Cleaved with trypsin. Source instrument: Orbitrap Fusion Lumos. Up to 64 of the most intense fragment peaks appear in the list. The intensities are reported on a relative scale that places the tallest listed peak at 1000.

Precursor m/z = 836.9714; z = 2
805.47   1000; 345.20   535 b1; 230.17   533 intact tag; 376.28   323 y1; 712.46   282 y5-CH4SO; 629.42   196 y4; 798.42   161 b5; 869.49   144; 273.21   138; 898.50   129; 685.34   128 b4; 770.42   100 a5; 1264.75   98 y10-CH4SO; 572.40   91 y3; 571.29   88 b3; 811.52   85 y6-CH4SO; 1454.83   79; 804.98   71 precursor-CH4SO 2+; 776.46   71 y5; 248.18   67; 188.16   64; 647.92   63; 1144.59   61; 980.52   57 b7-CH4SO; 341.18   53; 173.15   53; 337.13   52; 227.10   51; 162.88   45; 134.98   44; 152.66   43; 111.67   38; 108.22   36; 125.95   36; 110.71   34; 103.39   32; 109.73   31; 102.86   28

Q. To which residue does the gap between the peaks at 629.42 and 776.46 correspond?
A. Between the peaks lies a gap of 147.04, matching methionine (M) with oxidation, for which the residue mass is 147.04.

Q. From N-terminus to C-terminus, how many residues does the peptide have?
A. 11 amino acid residues.

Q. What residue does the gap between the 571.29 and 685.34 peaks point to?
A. The two peaks differ by 114.05; this matches asparagine (N), residue mass 114.04.

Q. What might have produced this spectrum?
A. [+229.1629]-DPENLVM[+15.9949]GPVK[+229.1629]
Posterior probability: 99%
Runners-up: none found

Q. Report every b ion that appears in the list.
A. b1, b3, b4 and b5.

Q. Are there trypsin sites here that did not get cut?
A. The peptide contains none.

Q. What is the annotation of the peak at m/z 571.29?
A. The identity of the m/z 571.29 peak is b3: the first 3 residues (DPE), charge 1+.

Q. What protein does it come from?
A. E3 ubiquitin-protein ligase (A0A8C0N604), residues 362 to 372 (not unique: other genes encoding it, 2).